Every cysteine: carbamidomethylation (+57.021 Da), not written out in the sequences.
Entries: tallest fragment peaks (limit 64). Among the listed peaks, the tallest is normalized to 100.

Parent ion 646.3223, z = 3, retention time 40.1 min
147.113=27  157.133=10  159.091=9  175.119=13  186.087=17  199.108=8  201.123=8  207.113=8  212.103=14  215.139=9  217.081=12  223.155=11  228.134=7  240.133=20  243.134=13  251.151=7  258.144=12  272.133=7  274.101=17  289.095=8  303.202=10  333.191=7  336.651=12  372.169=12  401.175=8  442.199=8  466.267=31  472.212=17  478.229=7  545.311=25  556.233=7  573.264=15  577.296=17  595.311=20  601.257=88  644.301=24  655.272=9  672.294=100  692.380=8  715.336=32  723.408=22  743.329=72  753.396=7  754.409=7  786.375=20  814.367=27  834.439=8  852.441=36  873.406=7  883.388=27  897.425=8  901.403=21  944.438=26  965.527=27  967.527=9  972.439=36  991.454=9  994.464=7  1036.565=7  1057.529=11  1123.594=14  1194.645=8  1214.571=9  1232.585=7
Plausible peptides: {"RDEAEAAASAIEKEYGVK": "near certain"}
Mods: none; Elemental formula: C82H133N23O31; Calculated monoisotopic mass: 1935.9538 Da; Bonds covered: 15 of 17; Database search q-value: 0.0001; From protein: Sorbose reductase SOU1 (MMYC01_209145, A0A175VQK4); Species: Madurella mycetomatis; Neutral mass: 1935.945 Da; Order not shown by the fragments: R1-D2, G16-V17
Peak annotations:
ion	m/z
y_1 +K	147.113
y_3 +GV	303.202
y_4 +Y	466.267
y_5 +E	595.311
y_6 +K	723.408
y_7 +E	852.441
y_8 +I	965.527
y_9 +A	1036.565
y_10 +S	1123.594
y_11 +A	1194.645
b_2 +RD	272.133
b_3 +E	401.175
b_4 +A	472.212
b_5 +E	601.257
b_6 +A	672.294
b_6^2	336.651
b_7 +A	743.329
b_7^2	372.169
b_8 +A	814.367
b_9 +S	901.403
b_10 +A	972.439
b_12 +IE	1214.571
y_5-H2O	577.296
y_7-H2O	834.439
b_6-NH3	655.272
b_9-H2O	883.388
b_9-H2O^2	442.199
a_5	573.264
a_6	644.301
a_7	715.336
a_8	786.375
a_9	873.406
a_10	944.438
internal IE-CO	215.139
internal EK-H2O	240.133
internal IE	243.134
internal EK	258.144
internal KEYG	478.229

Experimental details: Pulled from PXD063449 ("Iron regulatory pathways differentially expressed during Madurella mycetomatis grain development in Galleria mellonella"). The material is from Madurella mycetomatis. Sample conditions: strain: MM55; material: mycelia; treatment: iron limitation; time: 7 days; medium: iron-deplete yeast nitrogen base with glucose and glutamine, pH 6.5; extract: SDS lysate, FASP tryptic digest. The proteins had been digested by trypsin. MS/MS on Q Exactive, fragmentation by HCD.